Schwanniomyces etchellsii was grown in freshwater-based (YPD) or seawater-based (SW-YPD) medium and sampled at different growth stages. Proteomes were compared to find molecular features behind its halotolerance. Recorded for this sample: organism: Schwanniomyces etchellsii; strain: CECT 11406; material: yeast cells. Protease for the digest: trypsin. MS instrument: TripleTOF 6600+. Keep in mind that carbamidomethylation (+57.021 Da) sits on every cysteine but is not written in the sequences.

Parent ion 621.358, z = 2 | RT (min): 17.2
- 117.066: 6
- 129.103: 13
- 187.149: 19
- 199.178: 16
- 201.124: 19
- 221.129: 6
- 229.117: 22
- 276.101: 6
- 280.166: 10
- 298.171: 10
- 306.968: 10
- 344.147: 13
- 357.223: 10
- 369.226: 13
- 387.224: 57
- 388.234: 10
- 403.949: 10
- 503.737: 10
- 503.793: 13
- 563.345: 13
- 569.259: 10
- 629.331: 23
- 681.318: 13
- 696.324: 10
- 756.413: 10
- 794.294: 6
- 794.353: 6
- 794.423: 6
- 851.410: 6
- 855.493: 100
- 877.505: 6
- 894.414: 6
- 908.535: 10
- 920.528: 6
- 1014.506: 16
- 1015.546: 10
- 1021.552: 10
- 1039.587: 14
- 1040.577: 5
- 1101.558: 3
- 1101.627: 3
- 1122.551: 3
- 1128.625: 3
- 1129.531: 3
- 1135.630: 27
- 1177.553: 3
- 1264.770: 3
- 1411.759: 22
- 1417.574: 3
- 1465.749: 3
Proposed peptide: LIKESGQVPSLA [0.90]
Cleavages seen: 5 of 11; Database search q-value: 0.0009; Precursor neutral mass: 1240.701 Da; Residues the ladder does not order: K3-Q7, P9-S10, L11-A12
Assigned peaks:
199.178	a2
387.224	y4
756.413	b7
855.493	b8
1015.546	y10
1021.552	b10-18
1039.587	b10
1128.625	y11
1135.630	b11-17